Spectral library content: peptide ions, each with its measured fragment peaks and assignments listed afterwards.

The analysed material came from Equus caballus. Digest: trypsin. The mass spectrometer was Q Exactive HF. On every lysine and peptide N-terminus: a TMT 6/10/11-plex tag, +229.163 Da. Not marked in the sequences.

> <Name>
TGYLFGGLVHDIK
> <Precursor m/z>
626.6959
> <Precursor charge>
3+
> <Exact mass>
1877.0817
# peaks
(110.072 100) (Imm-H),
(120.081 42) (Imm-F),
(136.076 5) (Imm-Y),
(138.066 3),
(143.118 2),
(166.061 5),
(173.149 3),
(175.156 2),
(176.159 2),
(181.108 5),
(185.165 1),
(188.159 2),
(200.139 2),
(205.097 4) (int FG),
(209.139 3) (int VH-CO),
(220.108 4),
(220.150 1),
(221.092 1) (int GY),
(225.098 1) (int HD-CO),
(228.134 3) (int GGL),
(229.167 2),
(230.170 30) (cleaved tag),
(233.165 1),
(235.082 2),
(237.134 6) (int VH),
(248.180 5),
(253.093 26) (int HD),
(262.118 6) (int FGG),
(302.980 1),
(302.993 3),
(303.223 3) (a1),
(322.139 2),
(331.218 6) (b1),
(331.232 1),
(332.697 2),
(333.234 2),
(334.176 2) (int GYL),
(347.208 2),
(348.166 4),
(352.161 7) (int VHD),
(359.248 1) (y1-NH3),
(362.220 5) (y4-H2O²⁺),
(366.177 6) (int HDI),
(370.725 2),
(371.226 46) (y4²⁺),
(375.272 1),
(376.275 47) (y1),
(388.238 8) (b2),
(406.231 5),
(420.761 4) (y5²⁺),
(434.742 6),
(448.262 1),
(463.252 2),
(471.347 1) (y2-H2O),
(488.355 3),
(489.359 71) (y2),
(499.344 1),
(522.267 1),
(523.308 9) (a3),
(534.325 2) (y8²⁺),
(550.297 2),
(551.302 37) (b3),
(579.289 2),
(583.320 2),
(585.321 2),
(586.376 2) (y3-H2O),
(603.383 3),
(604.386 80) (y3),
(608.360 1),
(614.370 3),
(636.390 8) (a4),
(638.358 1),
(646.375 1) (b4-H2O),
(663.385 2),
(664.386 55) (b4),
(695.372 6) (b11²⁺),
(723.435 2) (y4-H2O),
(726.357 1),
(740.444 3),
(741.445 47) (y4),
(783.459 4) (a5),
(810.452 1),
(811.454 14) (b5),
(840.515 10) (y5),
(860.985 2),
(861.987 2),
(868.476 16) (b6),
(897.502 8) (a7),
(924.496 3),
(925.497 84) (b7),
(1010.585 24) (a8),
(1037.583 3),
(1038.581 42) (b8),
(1067.641 5) (y8),
(1109.659 3) (a9),
(1137.650 15) (b9),
(1214.709 2) (y9)
$$$$
Match confidence: 0.99

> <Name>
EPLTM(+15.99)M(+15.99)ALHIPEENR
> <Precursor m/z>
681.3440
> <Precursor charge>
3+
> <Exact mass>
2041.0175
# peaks
(110.071 62) (Imm-H),
(112.087 2) (Imm-R-NH3),
(158.092 2) (y1-NH3),
(175.119 10) (y1),
(183.149 2) (int PL-CO),
(191.085 2),
(199.107 2) (int PE-CO),
(211.144 2) (int PL),
(212.811 3),
(212.820 3),
(223.155 18) (int LH-CO),
(227.103 4) (int PE),
(230.170 11) (cleaved tag),
(231.080 4),
(248.180 3),
(251.150 13) (int LH),
(272.135 4) (y2-NH3),
(289.161 17) (y2),
(322.187 2) (int ALH),
(322.653 2) (y5²⁺),
(326.697 4),
(331.217 7) (a1),
(332.126 1),
(335.702 2),
(356.145 4) (int PEE),
(359.212 19) (b1),
(364.234 2) (int LHI),
(368.215 8),
(376.275 3),
(377.220 2),
(387.207 2),
(400.214 20),
(409.219 4),
(418.203 8) (y3),
(418.739 3),
(440.260 2),
(441.734 3),
(447.724 2) (y7²⁺),
(450.738 7),
(454.258 3),
(456.264 5) (b2),
(470.187 2) (int PEEN),
(473.732 4),
(482.737 5),
(486.256 4),
(496.801 2),
(499.307 4),
(518.256 2),
(541.355 3) (a3),
(547.247 2) (y4),
(565.332 3),
(569.349 14) (b3),
(579.329 3),
(584.267 2),
(588.325 1),
(594.336 2),
(597.331 4),
(611.328 6),
(613.301 2) (y10²⁺),
(626.288 3) (y5-H2O),
(626.371 3),
(627.272 8) (y5-NH3),
(629.329 2),
(635.871 2),
(638.681 4),
(641.813 1),
(642.401 2) (a4),
(643.327 2) (b9²⁺),
(644.299 100) (y5),
(652.386 12) (b4-H2O),
(653.871 2),
(660.013 4) (p-CH4SO³⁺),
(665.641 2),
(665.893 2),
(670.396 14) (b4),
(726.385 1),
(740.359 1) (y6-NH3),
(753.433 7) (b5-CH4SO),
(757.383 27) (y6),
(778.414 2),
(778.913 2),
(817.432 7) (b5),
(836.471 5),
(877.420 1) (y7-NH3),
(894.442 30) (y7),
(900.469 4) (b6-CH4SO),
(907.509 7),
(943.512 3),
(964.468 1) (b6),
(971.507 10) (b7-CH4SO),
(992.596 2),
(1007.526 9) (y8),
(1020.593 9),
(1035.506 2) (b7),
(1056.592 2),
(1078.563 4) (y9),
(1084.590 12) (b8-CH4SO),
(1148.591 4) (b8),
(1161.600 2) (y10-CH4SO),
(1204.676 2)
$$$$
Match confidence: 0.99

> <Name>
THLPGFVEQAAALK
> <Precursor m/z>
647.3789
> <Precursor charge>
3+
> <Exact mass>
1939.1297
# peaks
(110.072 42) (Imm-H),
(115.087 3) (int AA-CO),
(120.081 47) (Imm-F),
(136.076 7),
(143.081 4) (int AA),
(146.060 3),
(155.081 24) (int PG),
(157.133 4),
(172.108 4) (int QA-CO),
(173.149 4),
(175.119 8),
(175.156 3),
(176.160 6),
(183.149 5) (int LP-CO),
(185.092 3),
(188.159 4),
(200.103 3) (int QA),
(201.123 4) (int VE-CO),
(211.144 3) (int LP),
(213.087 6),
(219.149 4),
(229.118 5) (int VE),
(229.166 3),
(230.170 56) (cleaved tag),
(235.119 4),
(240.097 11) (int EQ-H2O),
(248.180 68),
(258.108 6) (int EQ),
(274.154 24),
(277.186 3),
(291.184 8) (b3²⁺),
(302.149 23) (int PGF),
(302.984 5),
(310.139 3),
(311.133 4),
(315.259 4),
(331.217 13) (b1),
(339.710 4) (b4²⁺),
(343.254 6),
(357.176 3) (int VEQ),
(365.237 5),
(368.221 44) (b5²⁺),
(373.223 8),
(375.272 3),
(376.275 87) (y1),
(384.754 7),
(401.217 5) (int PGFV),
(424.250 3),
(427.757 46),
(440.282 6) (a2),
(441.755 34) (b6²⁺),
(444.276 3),
(447.312 4),
(450.266 5) (b2-H2O),
(468.276 63) (b2),
(472.296 11),
(477.291 8),
(489.286 9),
(489.359 53) (y2),
(491.289 17) (b7²⁺),
(508.275 6),
(529.318 3),
(530.260 7) (int PGFVE),
(540.300 3),
(553.366 14) (a3),
(555.810 20) (b8²⁺),
(560.396 44) (y3),
(564.324 6),
(574.376 3),
(577.334 3),
(580.359 3),
(581.360 100) (b3),
(602.370 10),
(605.844 11),
(617.322 3),
(619.839 8) (b9²⁺),
(631.433 49) (y4),
(655.382 7),
(658.318 3) (int PGFVEQ),
(688.360 4),
(698.392 4),
(701.438 3),
(702.471 30) (y5),
(712.890 5),
(724.395 4),
(726.387 5),
(735.434 14) (b5),
(752.359 3),
(759.397 6),
(761.418 6),
(809.945 3),
(813.502 8) (y6-NH3),
(823.395 7),
(830.529 8) (y6),
(854.507 11) (a6),
(882.503 18) (b6),
(924.532 3),
(959.571 7) (y7),
(981.574 7) (b7),
(1110.615 9) (b8)
$$$$
Match confidence: 0.99

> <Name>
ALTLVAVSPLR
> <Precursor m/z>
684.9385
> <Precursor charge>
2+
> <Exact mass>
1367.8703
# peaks
(112.087 8) (Imm-R-NH3),
(115.087 2),
(116.071 5),
(120.081 3),
(158.092 9) (y1-NH3),
(171.113 2) (int VA),
(173.150 4),
(175.119 70) (y1),
(175.156 3),
(176.160 5),
(183.149 17) (int PL-CO),
(185.092 7) (int SP),
(186.153 5),
(187.107 2) (int VS),
(188.160 6),
(211.144 12) (int PL),
(213.259 3),
(213.267 17),
(228.171 7),
(230.170 100) (cleaved tag),
(240.134 3) (int AVS-H2O),
(258.145 4) (int AVS),
(270.181 3) (int VAV),
(271.177 10) (y2-NH3),
(273.212 34) (a1),
(300.204 5),
(301.207 68) (b1),
(325.224 4),
(343.255 3),
(349.243 3),
(350.219 3),
(364.250 13),
(368.229 54) (y3-NH3),
(376.276 3),
(377.239 9),
(385.257 17) (y3),
(386.296 16) (a2),
(399.768 11),
(412.256 3),
(413.287 3),
(414.291 40) (b2),
(437.251 4),
(438.234 3),
(442.323 4),
(449.303 3),
(455.261 17) (y4-NH3),
(471.313 5),
(472.288 11) (y4),
(477.324 3),
(483.813 3),
(487.344 5) (a3),
(490.322 3),
(492.817 2),
(497.329 6) (b3-H2O),
(515.339 43) (b3),
(547.345 4),
(555.407 5),
(571.357 8) (y5),
(584.396 3),
(600.429 6) (a4),
(610.414 7) (b4-H2O),
(625.366 4) (y6-NH3),
(628.423 62) (b4),
(642.393 29) (y6),
(644.380 3),
(662.929 8),
(666.419 4),
(668.493 3),
(669.937 11),
(675.425 11),
(675.939 15) (p-H2O²⁺),
(694.413 4),
(699.498 5) (a5),
(726.490 3),
(727.492 54) (b5),
(741.461 27) (y7),
(743.451 3),
(797.525 4),
(798.529 74) (b6),
(854.545 20) (y8),
(857.498 2),
(879.517 4),
(897.597 29) (b7),
(955.594 41) (y9),
(966.619 8) (b8-H2O),
(984.629 21) (b8),
(992.599 3),
(1050.666 3) (y10-H2O),
(1068.678 39) (y10),
(1139.717 27),
(1167.724 2),
(1168.725 3),
(1169.734 4),
(1181.740 2),
(1193.733 5),
(1194.745 5),
(1196.744 6),
(1210.755 42),
(1211.753 82),
(1214.761 67)
$$$$
Match confidence: 0.99

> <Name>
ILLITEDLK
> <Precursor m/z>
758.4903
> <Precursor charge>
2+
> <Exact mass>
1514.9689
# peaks
(110.072 30),
(120.081 14),
(136.076 5),
(141.102 4),
(158.092 4),
(159.091 4),
(167.055 9),
(169.097 7),
(169.133 8),
(173.149 8),
(175.119 16),
(175.156 4),
(176.160 8),
(183.113 5),
(183.149 6),
(185.165 4),
(186.153 4),
(188.159 8),
(197.128 6),
(201.123 5),
(213.087 6),
(215.139 4),
(225.043 5),
(228.134 8),
(229.118 10),
(229.167 4),
(230.170 100) (cleaved tag),
(239.095 5),
(240.097 8),
(248.180 45),
(258.108 5),
(284.124 4),
(288.203 5),
(299.061 20),
(303.223 4),
(315.259 17) (a1),
(331.217 9),
(343.254 24) (b1),
(344.975 4),
(345.224 9),
(355.069 5),
(359.028 13),
(365.238 7),
(376.275 58) (y1),
(415.036 5),
(415.726 5),
(430.207 4),
(430.286 6),
(434.245 4),
(456.338 20) (b2),
(473.327 10),
(475.344 7),
(480.246 6),
(489.359 24) (y2),
(532.365 26),
(547.340 5),
(559.328 20),
(569.422 17) (b3),
(585.355 12),
(604.384 5) (y3),
(618.374 4),
(645.343 12),
(647.392 18),
(661.367 7),
(661.871 12),
(672.413 11),
(682.508 9) (b4),
(687.385 7),
(705.433 4),
(730.435 10),
(731.376 30),
(736.749 23),
(737.083 16),
(737.419 7),
(746.460 15),
(763.393 4),
(772.481 4),
(797.434 17),
(819.464 4),
(830.444 23),
(833.463 4),
(834.475 11) (y5),
(845.528 10),
(858.493 4),
(886.505 7),
(947.564 8) (y6),
(956.514 4),
(959.487 18),
(1026.059 6),
(1027.623 8) (b7),
(1059.550 4),
(1060.642 6) (y7),
(1071.536 4),
(1087.546 16),
(1135.628 5),
(1173.731 8) (y8),
(1186.618 6),
(1322.731 4),
(1358.849 7),
(1437.754 4)
$$$$
Match confidence: 0.99